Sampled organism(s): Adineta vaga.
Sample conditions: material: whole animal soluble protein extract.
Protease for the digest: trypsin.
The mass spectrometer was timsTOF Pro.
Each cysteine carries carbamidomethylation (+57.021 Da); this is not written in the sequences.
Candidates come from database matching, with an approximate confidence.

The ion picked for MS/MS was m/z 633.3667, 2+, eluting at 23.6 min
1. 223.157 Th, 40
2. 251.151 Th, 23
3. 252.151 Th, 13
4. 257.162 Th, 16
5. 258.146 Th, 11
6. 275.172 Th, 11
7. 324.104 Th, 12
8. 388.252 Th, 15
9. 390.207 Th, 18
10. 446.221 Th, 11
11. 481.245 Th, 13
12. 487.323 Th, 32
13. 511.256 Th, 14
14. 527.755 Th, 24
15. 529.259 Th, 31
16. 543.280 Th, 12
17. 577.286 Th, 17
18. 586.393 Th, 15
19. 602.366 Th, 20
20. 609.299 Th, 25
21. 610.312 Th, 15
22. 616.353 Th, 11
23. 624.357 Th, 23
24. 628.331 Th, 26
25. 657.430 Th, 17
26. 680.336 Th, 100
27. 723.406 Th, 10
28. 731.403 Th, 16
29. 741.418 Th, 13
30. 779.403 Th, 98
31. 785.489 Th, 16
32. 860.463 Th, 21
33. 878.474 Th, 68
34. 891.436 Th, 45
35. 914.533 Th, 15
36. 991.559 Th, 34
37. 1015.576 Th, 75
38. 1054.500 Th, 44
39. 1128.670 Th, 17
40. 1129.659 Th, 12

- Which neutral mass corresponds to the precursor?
  1264.719 Da [(m/z − 1.00728) × 2].

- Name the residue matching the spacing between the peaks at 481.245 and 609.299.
  The match is glutamine (Q): gap 128.054, residue mass 128.059.

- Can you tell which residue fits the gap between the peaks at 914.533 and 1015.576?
  The two peaks differ by 101.043; this matches threonine (T), residue mass 101.048.

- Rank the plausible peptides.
  HLTEQAVVLQK, firm

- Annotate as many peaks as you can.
    223.16 a2
  251.15 b2
  257.16 y2-18
  258.15 y2-17
  275.17 y2
  388.25 y3
  390.21 b7^2
  481.25 b4
  487.32 y4
  586.39 y5
  609.30 b5
  624.36 precursor-18^2
  657.43 y6
  680.34 b6
  779.40 b7
  785.49 y7
  860.46 b8-18
  878.47 b8
  914.53 y8
  991.56 b9
  1015.58 y9
  1128.67 y10
Likely also present: LVYCEGELKR, charge 2, m/z 633.83; its peaks: y5 602.37, y6 731.40, y7 891.44, y8 1054.50